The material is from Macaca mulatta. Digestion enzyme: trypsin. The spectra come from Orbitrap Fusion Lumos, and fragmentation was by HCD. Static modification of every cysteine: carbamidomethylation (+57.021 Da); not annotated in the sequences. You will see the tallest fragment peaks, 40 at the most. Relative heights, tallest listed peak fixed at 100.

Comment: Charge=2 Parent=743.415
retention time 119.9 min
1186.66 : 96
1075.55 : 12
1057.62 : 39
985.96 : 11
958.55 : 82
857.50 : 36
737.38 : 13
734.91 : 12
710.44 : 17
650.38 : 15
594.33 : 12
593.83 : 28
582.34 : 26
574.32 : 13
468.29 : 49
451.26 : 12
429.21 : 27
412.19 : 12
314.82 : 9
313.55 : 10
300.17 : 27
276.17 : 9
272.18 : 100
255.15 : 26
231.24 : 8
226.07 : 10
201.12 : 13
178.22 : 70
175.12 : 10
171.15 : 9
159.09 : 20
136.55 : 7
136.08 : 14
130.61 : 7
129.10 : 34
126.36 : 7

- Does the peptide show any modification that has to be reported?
  The answer is no.

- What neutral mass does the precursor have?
  Take the m/z, subtract 1.00728, multiply what remains by 2, and you get 1484.815 Da.

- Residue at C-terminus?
  R = arginine.

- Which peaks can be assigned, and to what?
  m/z 272.18: a2
m/z 1186.66: y10
m/z 958.55: y8
m/z 468.29: y4
m/z 1057.62: y9
m/z 857.50: y7
m/z 593.83: y10++
m/z 300.17: b2
m/z 429.21: b3
m/z 582.34: y5
m/z 159.09: W immonium
m/z 710.44: y6
m/z 650.38: y11++
m/z 201.12: internal VT
m/z 451.26: y4-NH3
m/z 734.91: precursor-NH3++
m/z 175.12: y1

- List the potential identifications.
  WIEVTFKNPPVR
Conf.: very high, 99%

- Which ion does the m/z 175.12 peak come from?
  The peak at m/z 175.12 is the ion y1, which here means the last residue (R), charge 1+.

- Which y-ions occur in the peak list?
  y1, y4, y5, y6, y7, y8, y9, y10 and y11.

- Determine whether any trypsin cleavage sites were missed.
  1 left uncut: after K7.